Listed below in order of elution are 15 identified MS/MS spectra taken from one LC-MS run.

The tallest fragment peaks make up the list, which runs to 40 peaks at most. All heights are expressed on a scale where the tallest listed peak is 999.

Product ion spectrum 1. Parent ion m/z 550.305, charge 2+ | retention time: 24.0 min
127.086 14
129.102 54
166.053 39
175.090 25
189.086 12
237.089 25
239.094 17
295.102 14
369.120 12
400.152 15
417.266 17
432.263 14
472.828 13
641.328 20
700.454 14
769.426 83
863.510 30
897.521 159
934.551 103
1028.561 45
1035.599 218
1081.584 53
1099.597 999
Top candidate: AMKKKIYAM[Oxidation]
Est. probability: 99%
Alternative assignments: none close
Peak assignments:
166.053,y1
237.089,y2
400.152,y3
641.328,y5
769.426,y6
897.521,y7
1028.561,y8
700.454,b6
863.510,b7
432.263,b7++
934.551,b8
175.090,a2
1099.597,prec

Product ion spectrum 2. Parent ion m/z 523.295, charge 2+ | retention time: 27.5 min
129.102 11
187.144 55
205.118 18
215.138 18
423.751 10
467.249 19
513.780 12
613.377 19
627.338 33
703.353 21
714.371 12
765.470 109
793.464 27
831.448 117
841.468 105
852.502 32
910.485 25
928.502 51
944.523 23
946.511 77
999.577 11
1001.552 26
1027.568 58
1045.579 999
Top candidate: TLKRNPMSV
Est. probability: 99%
Alternative assignments: none close
Peak assignments:
205.118,y2
703.353,y6
831.448,y7
215.138,b2
613.377,b5
841.468,b7
928.502,b8
910.485,b8-H2O
187.144,a2
1045.579,prec

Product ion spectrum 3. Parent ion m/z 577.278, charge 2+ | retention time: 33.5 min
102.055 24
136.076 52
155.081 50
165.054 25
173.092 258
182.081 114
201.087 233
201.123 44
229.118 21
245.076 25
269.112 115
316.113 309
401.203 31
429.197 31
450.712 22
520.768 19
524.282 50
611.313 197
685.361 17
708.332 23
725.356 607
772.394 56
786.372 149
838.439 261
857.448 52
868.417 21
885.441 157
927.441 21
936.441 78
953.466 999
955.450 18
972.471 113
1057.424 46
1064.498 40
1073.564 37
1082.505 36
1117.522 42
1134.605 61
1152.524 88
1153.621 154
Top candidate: AEDLNSRVSY
Est. probability: 99%
Alternative assignments: none close
Peak assignments:
182.081,y1
269.112,y2
524.282,y4
611.313,y5
725.356,y6
838.439,y7
953.466,y8
1082.505,y9
201.087,b2
316.113,b3
429.197,b4
786.372,b7
885.441,b8
972.471,b9
708.332,y6-NH3
936.441,y8-NH3
1064.498,y9-H2O
868.417,b8-NH3
955.450,b9-NH3
173.092,a2
401.203,a4
857.448,a8
201.123,int DL-CO
229.118,int DL
245.076,int ED
102.055,Imm-E
136.076,Imm-Y

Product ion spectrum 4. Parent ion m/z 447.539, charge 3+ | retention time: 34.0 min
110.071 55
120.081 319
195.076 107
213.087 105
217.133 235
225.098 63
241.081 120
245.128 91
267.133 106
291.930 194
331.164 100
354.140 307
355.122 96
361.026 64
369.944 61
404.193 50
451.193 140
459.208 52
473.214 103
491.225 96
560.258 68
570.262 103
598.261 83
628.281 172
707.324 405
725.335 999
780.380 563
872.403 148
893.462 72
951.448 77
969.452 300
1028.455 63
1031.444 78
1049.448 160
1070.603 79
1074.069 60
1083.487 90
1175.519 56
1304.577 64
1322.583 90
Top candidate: QENPFPHSHTF
Est. probability: 99%
Alternative assignments: none close
Peak assignments:
267.133,y2
404.193,y3
491.225,y4
628.281,y5
725.335,y6
872.403,y7
969.452,y8
1083.487,y9
1175.519,b10
473.214,y4-H2O
707.324,y6-H2O
951.448,y8-H2O
241.081,b2-NH3
354.140,b3-H2O
355.122,b3-NH3
451.193,b4-H2O
598.261,b5-H2O
217.133,int PF-CO
225.098,int HS
245.128,int PF
459.208,int PHSH
560.258,int PHSHT
110.071,Imm-H
120.081,Imm-F

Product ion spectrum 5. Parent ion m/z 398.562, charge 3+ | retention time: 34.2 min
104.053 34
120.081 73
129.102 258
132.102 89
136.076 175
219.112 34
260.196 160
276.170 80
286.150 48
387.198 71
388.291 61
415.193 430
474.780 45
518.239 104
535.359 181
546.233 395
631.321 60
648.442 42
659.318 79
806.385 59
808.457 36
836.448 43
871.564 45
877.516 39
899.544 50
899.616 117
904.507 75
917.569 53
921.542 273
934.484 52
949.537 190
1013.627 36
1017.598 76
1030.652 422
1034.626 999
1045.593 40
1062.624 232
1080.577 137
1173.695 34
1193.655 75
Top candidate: REEMIFKKL
Est. probability: 99%
Alternative assignments: none close
Peak assignments:
132.102,y1
260.196,y2
388.291,y3
535.359,y4
648.442,y5
286.150,b2
415.193,b3
546.233,b4
659.318,b5
806.385,b6
934.484,b7
387.198,a3
518.239,a4
631.321,a5
104.053,Imm-M
120.081,Imm-F

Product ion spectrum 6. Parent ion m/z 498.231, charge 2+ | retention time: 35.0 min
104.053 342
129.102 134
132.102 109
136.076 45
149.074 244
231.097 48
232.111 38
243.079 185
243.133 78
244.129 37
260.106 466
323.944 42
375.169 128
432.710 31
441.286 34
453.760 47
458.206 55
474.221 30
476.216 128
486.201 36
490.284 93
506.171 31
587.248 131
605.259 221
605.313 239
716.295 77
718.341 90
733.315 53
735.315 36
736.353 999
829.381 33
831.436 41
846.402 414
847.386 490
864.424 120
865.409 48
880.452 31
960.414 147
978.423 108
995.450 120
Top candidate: MQMDKTEL
Est. probability: 99%
Alternative assignments: none close
Peak assignments:
132.102,y1
490.284,y4
605.313,y5
736.353,y6
432.710,y7++
260.106,b2
506.171,b4
735.315,b6
243.133,y2-H2O
718.341,y6-H2O
846.402,y7-H2O
847.386,y7-NH3
243.079,b2-NH3
232.111,a2
995.450,prec
231.097,int TE
244.129,int DK
375.169,int MDK
474.221,int DKTE
476.216,int MDKT
104.053,Imm-M

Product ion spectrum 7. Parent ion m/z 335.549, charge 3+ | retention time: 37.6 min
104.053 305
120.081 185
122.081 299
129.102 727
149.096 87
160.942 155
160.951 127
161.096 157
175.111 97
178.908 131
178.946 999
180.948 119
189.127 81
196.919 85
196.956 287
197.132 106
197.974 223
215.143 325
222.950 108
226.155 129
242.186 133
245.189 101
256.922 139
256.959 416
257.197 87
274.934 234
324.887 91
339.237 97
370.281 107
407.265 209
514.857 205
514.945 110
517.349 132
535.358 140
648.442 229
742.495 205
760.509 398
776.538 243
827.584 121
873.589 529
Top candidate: MPKLKKFL
Est. probability: 99%
Alternative assignments: none close
Peak assignments:
407.265,y3
535.358,y4
648.442,y5
776.538,y6
873.589,y7
517.349,y4-H2O
339.237,int PKL
370.281,int KLK
742.495,int PKLKKF
104.053,Imm-M
120.081,Imm-F

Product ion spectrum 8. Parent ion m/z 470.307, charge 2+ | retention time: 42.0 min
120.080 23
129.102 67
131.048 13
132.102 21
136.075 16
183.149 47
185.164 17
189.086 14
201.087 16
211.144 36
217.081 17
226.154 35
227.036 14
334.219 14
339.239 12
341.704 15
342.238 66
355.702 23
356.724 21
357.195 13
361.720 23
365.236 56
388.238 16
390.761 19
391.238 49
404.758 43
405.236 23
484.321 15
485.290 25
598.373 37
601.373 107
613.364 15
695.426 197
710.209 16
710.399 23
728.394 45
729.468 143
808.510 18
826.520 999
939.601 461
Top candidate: LPKMKPLL
Est. probability: 99%
Alternative assignments: none close
Peak assignments:
132.102,y1
342.238,y3
601.373,y5
729.468,y6
365.236,y6++
826.520,y7
211.144,b2
339.239,b3
598.373,b5
695.426,b6
808.510,b7
404.758,b7++
356.724,y6-NH3++
183.149,a2
939.601,prec
226.154,int PK
357.195,int PKM
388.238,int KMK
485.290,int PKMK

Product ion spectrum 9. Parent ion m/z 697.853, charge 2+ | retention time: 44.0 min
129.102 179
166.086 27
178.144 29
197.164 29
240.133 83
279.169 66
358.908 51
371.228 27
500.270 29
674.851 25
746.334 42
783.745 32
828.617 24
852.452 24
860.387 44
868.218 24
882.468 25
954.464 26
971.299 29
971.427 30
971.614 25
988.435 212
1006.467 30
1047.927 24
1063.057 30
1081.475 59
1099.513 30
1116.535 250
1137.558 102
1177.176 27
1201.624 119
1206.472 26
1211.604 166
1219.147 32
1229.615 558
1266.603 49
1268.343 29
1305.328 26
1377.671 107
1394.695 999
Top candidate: KELEDMNQKLF
Est. probability: 99%
Alternative assignments: none close
Peak assignments:
166.086,y1
279.169,y2
1137.558,y9
1266.603,y10
371.228,b3
500.270,b4
746.334,b6
860.387,b7
988.435,b8
1116.535,b9
1229.615,b10
1006.467,y8-H2O
240.133,b2-H2O
1099.513,b9-NH3
1211.604,b10-H2O
1201.624,a10
1394.695,prec

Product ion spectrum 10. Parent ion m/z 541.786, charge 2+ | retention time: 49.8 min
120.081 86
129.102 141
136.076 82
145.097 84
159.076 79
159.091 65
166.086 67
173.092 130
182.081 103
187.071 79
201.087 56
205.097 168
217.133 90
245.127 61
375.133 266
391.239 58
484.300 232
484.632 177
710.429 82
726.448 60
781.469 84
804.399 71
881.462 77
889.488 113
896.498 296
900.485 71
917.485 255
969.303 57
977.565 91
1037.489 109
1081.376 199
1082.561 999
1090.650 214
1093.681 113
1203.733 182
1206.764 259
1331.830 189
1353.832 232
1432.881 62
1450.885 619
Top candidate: GEDAFRKLF
Est. probability: 99%
Alternative assignments: none close
Peak assignments:
166.086,y1
710.429,y5
781.469,y6
391.239,y6++
896.498,y7
187.071,b2
804.399,b7
917.485,b8
159.076,a2
889.488,a8
1082.561,prec
120.081,Imm-F

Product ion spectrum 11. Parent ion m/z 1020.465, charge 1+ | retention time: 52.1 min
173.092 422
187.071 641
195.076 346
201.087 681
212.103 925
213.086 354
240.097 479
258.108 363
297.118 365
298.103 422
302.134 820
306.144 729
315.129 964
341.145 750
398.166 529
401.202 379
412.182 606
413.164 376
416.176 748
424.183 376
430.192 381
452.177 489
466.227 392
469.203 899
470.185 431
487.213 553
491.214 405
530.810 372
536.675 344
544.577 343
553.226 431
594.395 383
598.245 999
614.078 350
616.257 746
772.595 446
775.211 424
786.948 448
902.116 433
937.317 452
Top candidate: GEQTAEVTW
Est. probability: 99%
Alternative assignments: none close
Peak assignments:
306.144,y2
187.071,b2
315.129,b3
416.176,b4
487.213,b5
616.257,b6
398.166,b4-H2O
469.203,b5-H2O
470.185,b5-NH3
598.245,b6-H2O
302.134,int TAE
401.202,int TAEV
430.192,int EQTA

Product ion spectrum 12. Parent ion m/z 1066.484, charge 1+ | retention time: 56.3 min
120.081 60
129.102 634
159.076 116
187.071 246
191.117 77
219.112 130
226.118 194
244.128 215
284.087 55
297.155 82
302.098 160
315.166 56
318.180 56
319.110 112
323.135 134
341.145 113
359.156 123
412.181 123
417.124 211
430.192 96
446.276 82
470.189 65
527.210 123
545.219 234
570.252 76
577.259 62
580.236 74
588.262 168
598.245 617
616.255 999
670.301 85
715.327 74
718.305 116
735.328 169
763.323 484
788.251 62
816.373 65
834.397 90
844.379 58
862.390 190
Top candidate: GEDDKAFVW
Est. probability: 99%
Alternative assignments: none close
Peak assignments:
187.071,b2
302.098,b3
417.124,b4
545.219,b5
616.255,b6
763.323,b7
862.390,b8
527.210,b5-H2O
598.245,b6-H2O
844.379,b8-H2O
159.076,a2
588.262,a6
735.328,a7
834.397,a8
191.117,int AF-CO
219.112,int AF
244.128,int DK
315.166,int DKA
318.180,int AFV
359.156,int DDK
430.192,int DDKA
446.276,int KAFV
120.081,Imm-F

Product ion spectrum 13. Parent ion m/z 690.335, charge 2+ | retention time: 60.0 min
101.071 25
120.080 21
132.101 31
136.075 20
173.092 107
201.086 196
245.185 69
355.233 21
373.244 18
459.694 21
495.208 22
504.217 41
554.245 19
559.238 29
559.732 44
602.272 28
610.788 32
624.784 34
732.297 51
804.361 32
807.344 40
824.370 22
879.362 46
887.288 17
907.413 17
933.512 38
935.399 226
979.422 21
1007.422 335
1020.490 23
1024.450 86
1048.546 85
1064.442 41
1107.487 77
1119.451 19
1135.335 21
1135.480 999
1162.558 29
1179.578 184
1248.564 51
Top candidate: AEMDERFQQIL
Est. probability: 99%
Alternative assignments: none close
Peak assignments:
132.101,y1
245.185,y2
373.244,y3
933.512,y7
1048.546,y8
1179.578,y9
201.086,b2
732.297,b6
879.362,b7
1007.422,b8
504.217,b8++
1135.480,b9
1248.564,b10
624.784,b10++
355.233,y3-H2O
1162.558,y9-NH3
495.208,b8-H2O++
559.238,b9-H2O++
559.732,b9-NH3++
173.092,a2
979.422,a8
1107.487,a9
101.071,Imm-Q
120.080,Imm-F

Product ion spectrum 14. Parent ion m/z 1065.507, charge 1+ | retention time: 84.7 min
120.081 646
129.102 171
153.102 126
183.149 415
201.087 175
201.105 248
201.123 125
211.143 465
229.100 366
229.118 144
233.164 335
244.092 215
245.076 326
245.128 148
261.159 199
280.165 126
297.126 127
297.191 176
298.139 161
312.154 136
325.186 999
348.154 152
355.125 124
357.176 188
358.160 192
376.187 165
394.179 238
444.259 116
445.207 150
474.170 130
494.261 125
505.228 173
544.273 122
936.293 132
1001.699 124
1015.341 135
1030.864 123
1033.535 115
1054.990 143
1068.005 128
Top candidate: AEFPLNPMF
Est. probability: 99%
Alternative assignments: none close
Peak assignments:
297.126,y2
394.179,y3
201.087,b2
348.154,b3
445.207,b4
120.081,Imm-F

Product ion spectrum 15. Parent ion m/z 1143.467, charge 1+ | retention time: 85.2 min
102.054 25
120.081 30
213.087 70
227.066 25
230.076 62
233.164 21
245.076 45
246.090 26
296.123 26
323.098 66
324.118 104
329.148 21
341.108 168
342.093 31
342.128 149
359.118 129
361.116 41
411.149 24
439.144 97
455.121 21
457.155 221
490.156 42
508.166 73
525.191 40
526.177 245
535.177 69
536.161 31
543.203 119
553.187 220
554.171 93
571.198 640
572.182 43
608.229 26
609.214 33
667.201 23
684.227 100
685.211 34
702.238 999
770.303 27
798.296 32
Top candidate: [Gln->pyro-Glu]-QTEDNMLFY
Est. probability: 99%
Alternative assignments: none close
Peak assignments:
329.148,y2
213.087,b2
342.128,b3
457.155,b4
571.198,b5
702.238,b6
439.144,b4-H2O
553.187,b5-H2O
554.171,b5-NH3
684.227,b6-H2O
685.211,b6-NH3
798.296,b7-NH3
543.203,a5
227.066,int ED-H2O
230.076,int DN
245.076,int ED
246.090,int NM
341.108,int EDN-H2O
359.118,int EDN
361.116,int DNM
490.156,int EDNM
102.054,Imm-E
120.081,Imm-F

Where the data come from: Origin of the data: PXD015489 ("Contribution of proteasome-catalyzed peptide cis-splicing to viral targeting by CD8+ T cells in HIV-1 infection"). The sample derives from Homo sapiens. Cells lysed, HLA-I complexes immunoprecipitated with W6/32, peptides acid-eluted, RP-HPLC fractionated (odd/even pools without beta2-microglobulin), label-free LC-MS/MS on Orbitrap Fusion Lumos with de novo sequencing. Conditions of this sample: strain: C8166; material: T cell line cells; treatment: HIV-1 IIIB infection; extract: HLA class I-bound peptides (W6/32 immunoprecipitation). No protease step here; the peptides were measured undigested. MS instrument: Orbitrap Fusion Lumos.